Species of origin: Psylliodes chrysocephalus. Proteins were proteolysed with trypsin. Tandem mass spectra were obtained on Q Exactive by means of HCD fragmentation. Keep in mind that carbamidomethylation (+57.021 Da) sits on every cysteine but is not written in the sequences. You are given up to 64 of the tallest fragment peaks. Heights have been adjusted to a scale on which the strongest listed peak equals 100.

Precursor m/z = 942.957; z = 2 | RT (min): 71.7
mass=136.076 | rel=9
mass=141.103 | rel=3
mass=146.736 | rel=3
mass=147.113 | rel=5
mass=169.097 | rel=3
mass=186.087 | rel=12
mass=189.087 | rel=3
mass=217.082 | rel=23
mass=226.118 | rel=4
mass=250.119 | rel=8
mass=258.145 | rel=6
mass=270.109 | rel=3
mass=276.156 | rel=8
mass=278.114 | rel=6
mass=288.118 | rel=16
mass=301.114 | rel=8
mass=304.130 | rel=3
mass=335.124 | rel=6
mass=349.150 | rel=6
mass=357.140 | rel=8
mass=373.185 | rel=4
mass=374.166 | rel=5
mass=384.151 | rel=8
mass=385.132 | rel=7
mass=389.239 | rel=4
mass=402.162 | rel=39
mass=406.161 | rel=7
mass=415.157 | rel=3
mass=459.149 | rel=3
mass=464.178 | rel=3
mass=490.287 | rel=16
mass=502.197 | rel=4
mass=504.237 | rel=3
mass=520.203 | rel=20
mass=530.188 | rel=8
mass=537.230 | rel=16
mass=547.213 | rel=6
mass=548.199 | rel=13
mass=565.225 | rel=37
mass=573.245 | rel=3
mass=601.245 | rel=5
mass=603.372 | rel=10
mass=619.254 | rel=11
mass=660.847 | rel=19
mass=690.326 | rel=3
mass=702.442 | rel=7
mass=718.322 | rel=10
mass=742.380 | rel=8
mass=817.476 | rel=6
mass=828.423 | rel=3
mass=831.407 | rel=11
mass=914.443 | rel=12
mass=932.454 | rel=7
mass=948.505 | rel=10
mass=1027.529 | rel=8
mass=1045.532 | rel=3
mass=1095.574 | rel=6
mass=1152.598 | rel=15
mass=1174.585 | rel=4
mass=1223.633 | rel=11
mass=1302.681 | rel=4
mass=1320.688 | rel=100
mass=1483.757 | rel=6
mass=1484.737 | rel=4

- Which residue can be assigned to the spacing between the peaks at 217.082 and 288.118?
  For a gap of 71.036, the match is alanine (A), with residue mass 71.037.

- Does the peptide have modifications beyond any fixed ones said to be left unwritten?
  No.

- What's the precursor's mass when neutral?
  Computed: 1883.899 Da. Method: (m/z − 1.00728) × 2.

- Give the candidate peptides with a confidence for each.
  {"TDANYPAGFMDVITIEK": "99%"}

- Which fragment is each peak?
  1320.688,y12
402.162,b4
565.225,b5
217.082,b2
660.847,y12++
490.287,y4
288.118,b3
537.230,a5
1152.598,y10
548.199,b5-NH3
186.087,AN internal
619.254,PAGFMD internal
1223.633,y11
948.505,y8
603.372,y5
136.076,imm. Y
250.119,NY-CO internal
384.151,b4-H2O
742.380,y13++
276.156,y2
301.114,DAN internal
385.132,b4-NH3
702.442,y6
1483.757,y13
349.150,ANY internal
1095.574,y9
278.114,NY internal
547.213,b5-H2O
258.145,y2-H2O
374.166,a4
147.113,y1
1302.681,y12-H2O
373.185,PAGF internal
389.239,y3
226.118,PAG internal
189.087,a2
169.097,PA internal
270.109,b3-H2O
141.103,PA-CO internal
464.178,DANY internal